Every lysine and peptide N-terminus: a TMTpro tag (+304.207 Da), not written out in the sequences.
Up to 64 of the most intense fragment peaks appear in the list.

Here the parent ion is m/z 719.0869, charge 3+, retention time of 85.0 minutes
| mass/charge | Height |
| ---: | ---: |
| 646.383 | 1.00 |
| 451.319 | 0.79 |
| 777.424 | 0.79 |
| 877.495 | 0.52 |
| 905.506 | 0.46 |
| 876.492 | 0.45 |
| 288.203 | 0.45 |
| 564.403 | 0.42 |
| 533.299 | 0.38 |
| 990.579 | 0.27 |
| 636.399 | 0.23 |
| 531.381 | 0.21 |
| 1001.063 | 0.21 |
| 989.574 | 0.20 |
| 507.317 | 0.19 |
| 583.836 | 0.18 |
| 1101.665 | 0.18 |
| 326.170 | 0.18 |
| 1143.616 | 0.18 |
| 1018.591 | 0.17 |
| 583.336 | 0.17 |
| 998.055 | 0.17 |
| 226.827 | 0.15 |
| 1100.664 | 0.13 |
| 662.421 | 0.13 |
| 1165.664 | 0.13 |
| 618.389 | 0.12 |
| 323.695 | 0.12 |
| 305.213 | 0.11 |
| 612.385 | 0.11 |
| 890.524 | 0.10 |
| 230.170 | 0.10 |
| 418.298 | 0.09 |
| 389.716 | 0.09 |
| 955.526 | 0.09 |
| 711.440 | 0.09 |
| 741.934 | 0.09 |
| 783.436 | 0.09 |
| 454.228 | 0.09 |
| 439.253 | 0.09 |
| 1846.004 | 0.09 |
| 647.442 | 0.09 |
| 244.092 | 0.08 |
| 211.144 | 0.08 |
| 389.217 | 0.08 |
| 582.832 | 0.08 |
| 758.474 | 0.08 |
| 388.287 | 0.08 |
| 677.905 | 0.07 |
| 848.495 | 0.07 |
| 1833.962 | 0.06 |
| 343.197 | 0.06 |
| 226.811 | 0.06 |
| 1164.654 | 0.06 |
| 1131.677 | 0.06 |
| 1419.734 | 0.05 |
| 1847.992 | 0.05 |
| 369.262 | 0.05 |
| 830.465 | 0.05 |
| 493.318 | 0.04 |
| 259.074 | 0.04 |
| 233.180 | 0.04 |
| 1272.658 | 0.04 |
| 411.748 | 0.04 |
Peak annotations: 451.319: y1 +K | 636.399: y3 +GQ | 783.436: y4 +M(ox) | 418.298: b1 +L | 531.381: b2 +I | 662.421: b3 +M | 905.506: b5 +DQ | 1018.591: b6 +I | 1131.677: b7 +I | 618.389: y3-H2O | 305.213: intact tag
Assignment: LIMDQIILQM(ox)GQK
Estimated confidence: 0.99
Chemical formula: C83[13C]14H169N19[15N]4O26S2
Calculated mass: 2154.2402 Da
Mass error: -0.6 ppm
Measured neutral mass: 2154.239 Da
Order not shown by the fragments: D4-Q5, L8-Q9, G11-Q12

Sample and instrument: Digestion was done with trypsin. The mass spectrometer was Orbitrap Fusion Lumos.